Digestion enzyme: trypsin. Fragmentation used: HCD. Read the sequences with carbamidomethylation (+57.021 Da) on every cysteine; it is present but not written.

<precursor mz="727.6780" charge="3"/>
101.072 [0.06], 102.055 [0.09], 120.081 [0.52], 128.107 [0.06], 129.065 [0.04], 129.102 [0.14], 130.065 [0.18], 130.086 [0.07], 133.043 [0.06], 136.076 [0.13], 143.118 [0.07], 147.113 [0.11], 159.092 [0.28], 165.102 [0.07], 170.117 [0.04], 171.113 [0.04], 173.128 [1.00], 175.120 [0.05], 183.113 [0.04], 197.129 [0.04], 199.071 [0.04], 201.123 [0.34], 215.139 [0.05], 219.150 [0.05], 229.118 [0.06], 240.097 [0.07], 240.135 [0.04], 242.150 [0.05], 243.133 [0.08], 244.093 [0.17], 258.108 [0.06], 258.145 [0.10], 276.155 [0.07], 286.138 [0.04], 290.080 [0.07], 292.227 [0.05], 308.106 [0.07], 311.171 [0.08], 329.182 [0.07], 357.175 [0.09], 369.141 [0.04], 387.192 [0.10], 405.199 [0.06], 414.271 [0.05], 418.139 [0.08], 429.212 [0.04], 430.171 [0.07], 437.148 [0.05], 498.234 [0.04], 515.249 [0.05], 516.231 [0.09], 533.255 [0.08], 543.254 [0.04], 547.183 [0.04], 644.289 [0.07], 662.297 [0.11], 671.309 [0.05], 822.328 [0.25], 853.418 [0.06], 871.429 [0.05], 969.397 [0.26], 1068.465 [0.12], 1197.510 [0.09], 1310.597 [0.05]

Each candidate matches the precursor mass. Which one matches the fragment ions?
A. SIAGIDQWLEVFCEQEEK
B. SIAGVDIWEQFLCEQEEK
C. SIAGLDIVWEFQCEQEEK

SIAGIDQWLEVFCEQEEK, option A. b and y ions that find a matching peak: 13 for A, 8 for B and 8 for C.

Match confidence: 0.99
Peak assignments: immonium Q = 101.072 | immonium E = 102.055 | immonium F = 120.081 | internal AG = 129.065 | y1-H2O = 129.102 | y1-NH3 = 130.086 | immonium C(cam) = 133.043 | internal GI-CO = 143.118 | y1 = 147.113 | immonium W = 159.092 | internal GI = 171.113 | a2 = 173.128 | b2-H2O = 183.113 | b2 = 201.123 | internal LE-CO = 215.139 | internal ID = 229.118 | internal EQ-H2O = 240.097 | internal IAG = 242.150 | internal LE = 243.133 | internal DQ = 244.093 | internal EQ = 258.108 | y2-H2O = 258.145 | y2 = 276.155 | internal GID = 286.138 | internal CE = 290.080 | internal FC = 308.106 | b4-H2O = 311.171 | b4 = 329.182 | internal IDQ = 357.175 | y3 = 405.199 | internal CEQ = 418.139 | internal WLE = 429.212 | internal DQW = 430.171 | internal FCE = 437.148 | y4-H2O = 515.249 | y4-NH3 = 516.231 | y4 = 533.255 | internal IDQW = 543.254 | internal CEQE = 547.183 | y5-H2O = 644.289 | y5 = 662.297 | y6 = 822.328 | b8-H2O = 853.418 | b8 = 871.429 | y7 = 969.397 | y8 = 1068.465 | y9 = 1197.510 | y10 = 1310.597